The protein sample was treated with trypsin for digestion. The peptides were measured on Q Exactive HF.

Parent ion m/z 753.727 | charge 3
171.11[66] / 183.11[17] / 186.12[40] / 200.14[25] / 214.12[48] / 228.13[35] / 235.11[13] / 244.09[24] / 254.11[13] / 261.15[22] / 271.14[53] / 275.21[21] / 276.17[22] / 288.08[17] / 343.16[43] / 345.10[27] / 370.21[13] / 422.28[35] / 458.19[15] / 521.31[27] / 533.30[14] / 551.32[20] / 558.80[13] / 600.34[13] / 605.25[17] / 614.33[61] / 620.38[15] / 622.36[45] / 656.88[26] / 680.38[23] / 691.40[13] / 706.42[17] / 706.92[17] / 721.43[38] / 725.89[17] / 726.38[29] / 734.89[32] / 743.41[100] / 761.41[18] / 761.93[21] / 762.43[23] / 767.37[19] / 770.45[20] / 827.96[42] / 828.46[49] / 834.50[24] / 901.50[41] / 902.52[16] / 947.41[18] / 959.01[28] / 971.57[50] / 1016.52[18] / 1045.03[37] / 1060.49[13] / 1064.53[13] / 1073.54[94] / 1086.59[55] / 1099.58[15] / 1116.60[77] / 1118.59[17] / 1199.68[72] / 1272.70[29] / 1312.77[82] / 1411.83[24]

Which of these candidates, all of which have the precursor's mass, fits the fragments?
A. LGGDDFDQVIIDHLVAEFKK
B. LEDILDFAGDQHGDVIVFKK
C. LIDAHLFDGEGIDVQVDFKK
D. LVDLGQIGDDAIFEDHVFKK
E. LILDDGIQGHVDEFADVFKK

Final answer: A, LGGDDFDQVIIDHLVAEFKK.

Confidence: almost certain, 99%
Explained peaks: b2 (171.11); a3 (200.14); b3 (228.13); int DQ (244.09); y2 (275.21); int FK (276.17); int GDD (288.08); b4 (343.16); int GGDD (345.10); y3 (422.28); b5 (458.19); y4-H2O (533.30); y4 (551.32); y10²⁺ (600.34); b6 (605.25); y5 (622.36); y11²⁺ (656.88); y12²⁺ (706.42); y12²⁺ M+1 (706.92); y6 (721.43); y13-NH3²⁺ (761.93); y13-NH3²⁺ M+1 (762.43); y13²⁺ (770.45); y14²⁺ (827.96); y14²⁺ M+1 (828.46); y7 (834.50); y15²⁺ (901.50); b9 (947.41); y16²⁺ (959.01); y8 (971.57); y17²⁺ (1016.52); y18²⁺ (1045.03); b10 (1060.49); y19-H2O²⁺ (1064.53); y19²⁺ (1073.54); y9 (1086.59); y10 (1199.68); y11 (1312.77); y12 (1411.83)